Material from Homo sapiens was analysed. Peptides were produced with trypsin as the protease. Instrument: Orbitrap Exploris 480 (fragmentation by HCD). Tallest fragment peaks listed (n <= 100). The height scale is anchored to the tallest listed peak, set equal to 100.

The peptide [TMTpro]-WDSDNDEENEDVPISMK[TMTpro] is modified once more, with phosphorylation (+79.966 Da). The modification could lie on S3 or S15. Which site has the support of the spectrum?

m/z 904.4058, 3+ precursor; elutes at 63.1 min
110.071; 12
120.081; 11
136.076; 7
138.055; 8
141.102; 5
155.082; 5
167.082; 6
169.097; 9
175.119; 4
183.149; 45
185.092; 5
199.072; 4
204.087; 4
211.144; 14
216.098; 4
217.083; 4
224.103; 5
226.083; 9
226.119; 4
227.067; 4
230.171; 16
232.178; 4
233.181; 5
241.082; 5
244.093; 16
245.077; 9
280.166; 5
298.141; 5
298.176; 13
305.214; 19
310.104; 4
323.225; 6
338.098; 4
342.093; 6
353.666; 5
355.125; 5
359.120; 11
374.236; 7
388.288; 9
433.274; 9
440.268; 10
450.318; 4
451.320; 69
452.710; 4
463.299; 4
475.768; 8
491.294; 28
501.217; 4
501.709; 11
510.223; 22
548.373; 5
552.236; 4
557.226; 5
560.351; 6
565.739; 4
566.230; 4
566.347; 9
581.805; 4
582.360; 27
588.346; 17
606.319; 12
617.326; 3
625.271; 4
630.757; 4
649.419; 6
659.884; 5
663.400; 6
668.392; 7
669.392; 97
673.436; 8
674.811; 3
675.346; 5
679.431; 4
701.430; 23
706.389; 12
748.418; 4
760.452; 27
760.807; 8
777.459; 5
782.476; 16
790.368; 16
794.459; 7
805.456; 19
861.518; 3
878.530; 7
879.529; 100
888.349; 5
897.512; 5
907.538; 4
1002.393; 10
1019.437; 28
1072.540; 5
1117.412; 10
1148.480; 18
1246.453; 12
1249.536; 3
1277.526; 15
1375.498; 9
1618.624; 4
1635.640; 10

The ion evidence from y3 at 669.392, y4 at 782.476 and y5 at 879.529 matches a modified S3 and not a modification on S15. The site of modification is S3; the peptide is [TMTpro]-WDS[Phospho]DNDEENEDVPISMK[TMTpro].

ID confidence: very strong
Peak identities: 451.320 = y1 +K[TMTpro], 582.360 = y2 +M, 669.392 = y3 +S, 782.476 = y4 +I, 879.529 = y5 +P, 440.268 = y5++, 491.294 = b1 +[TMTpro]-W, 606.319 = b2 +D, 888.349 = b4 +S[Phospho]D, 1002.393 = b5 +N, 1117.412 = b6 +D, 1246.453 = b7 +E, 1375.498 = b8 +E, 861.518 = y5-H2O, 675.346 = b3-H3PO4, 790.368 = b4-H3PO4, 1019.437 = b6-H3PO4, 1148.480 = b7-H3PO4, 1277.526 = b8-H3PO4, 1635.640 = b11-H3PO4, 463.299 = a1, 183.149 = PI-CO internal, 211.144 = PI internal, 216.098 = EN-CO internal, 217.083 = DE-CO internal, 226.083 = EN-H2O internal, 227.067 = DE-H2O internal, 244.093 = EN internal, 245.077 = DE internal, 280.166 = PIS-H2O internal, 298.176 = PIS internal, 359.120 = NDE internal, 305.214 = intact tag